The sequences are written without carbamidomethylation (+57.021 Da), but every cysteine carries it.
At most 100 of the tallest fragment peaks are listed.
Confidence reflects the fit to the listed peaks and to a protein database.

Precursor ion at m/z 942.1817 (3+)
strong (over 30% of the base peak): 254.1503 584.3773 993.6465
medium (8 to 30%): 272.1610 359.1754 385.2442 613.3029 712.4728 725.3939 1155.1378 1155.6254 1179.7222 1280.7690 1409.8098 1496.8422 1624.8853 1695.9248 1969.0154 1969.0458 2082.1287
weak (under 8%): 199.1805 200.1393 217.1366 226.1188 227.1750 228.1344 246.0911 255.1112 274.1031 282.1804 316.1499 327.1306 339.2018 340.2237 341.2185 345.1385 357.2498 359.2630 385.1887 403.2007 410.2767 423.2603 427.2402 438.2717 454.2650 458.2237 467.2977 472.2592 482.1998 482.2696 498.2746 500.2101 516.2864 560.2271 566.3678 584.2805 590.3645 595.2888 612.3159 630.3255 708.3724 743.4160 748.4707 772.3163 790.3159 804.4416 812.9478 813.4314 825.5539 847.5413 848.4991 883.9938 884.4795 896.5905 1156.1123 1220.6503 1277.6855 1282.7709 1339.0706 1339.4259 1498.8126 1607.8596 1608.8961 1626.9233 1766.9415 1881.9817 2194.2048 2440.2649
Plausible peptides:
1. GTIIMNLLSDAAQSETWPAIKPQLVK: 99%
Modifications: none | Monoisotopic mass: 2823.5205 Da | Source protein: Ketol-acid reductoisomerase, mitochondrial (BJF96_g7234, A0A2J8BXJ1) | Precursor neutral mass: 2823.523 Da
Explained peaks: y_3+ 359.2630 | y_5+ 584.3773 | y_6+ 712.4728 | y_7+ 825.5539 | y_8+ 896.5905 | y_9+ 993.6465 | y_10+ 1179.7222 | y_10++ 590.3645 | y_11+ 1280.7690 | y_12+ 1409.8098 | y_13+ 1496.8422 | y_14+ 1624.8853 | y_14++ 812.9478 | y_15+ 1695.9248 | y_16++ 883.9938 | y_17+ 1881.9817 | y_18+ 1969.0458 | y_19+ 2082.1287 | y_21++ 1155.1378 | y_22+ 2440.2649 | y_22++ 1220.6503 | b_3+ 272.1610 | b_4+ 385.2442 | b_5+ 516.2864 | b_6+ 630.3255 | b_7+ 743.4160 | y_14-NH3+ 1607.8596 | y_14-NH3++ 804.4416 | b_3-H2O+ 254.1503 | b_5-H2O+ 498.2746 | b_6-H2O+ 612.3159 | b_6-NH3+ 613.3029 | b_7-H2O+ 725.3939 | a_4+ 357.2498 | internal II-CO 199.1805 | internal NL-CO 200.1393 | internal PQ 226.1188 | internal II 227.1750 | internal NL 228.1344 | internal MN 246.0911 | internal SDA 274.1031 | internal PAI 282.1804 | internal LSD 316.1499 | internal QSE-H2O 327.1306 | internal PQL 339.2018 | internal NLL 341.2185 | internal QSE 345.1385 | internal IMN 359.1754 | internal TWP 385.1887 | internal PAIK 410.2767 | internal PQLV 438.2717 | internal IKPQ 467.2977 | internal IIMN 472.2592

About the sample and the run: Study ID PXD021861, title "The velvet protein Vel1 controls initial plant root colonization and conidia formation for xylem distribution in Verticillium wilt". The sample is from Verticillium dahliae JR2. Conditions of this sample: strain: JR2; material: mycelium; medium: potato dextrose medium; time: 72 h growth; extract: GFP-Trap affinity pull-down. Proteolysis was carried out with trypsin. Note that the instrument was Q Exactive HF. Peaks come from MaxQuant's processed lists, in which most multiply charged fragments are given as 1+.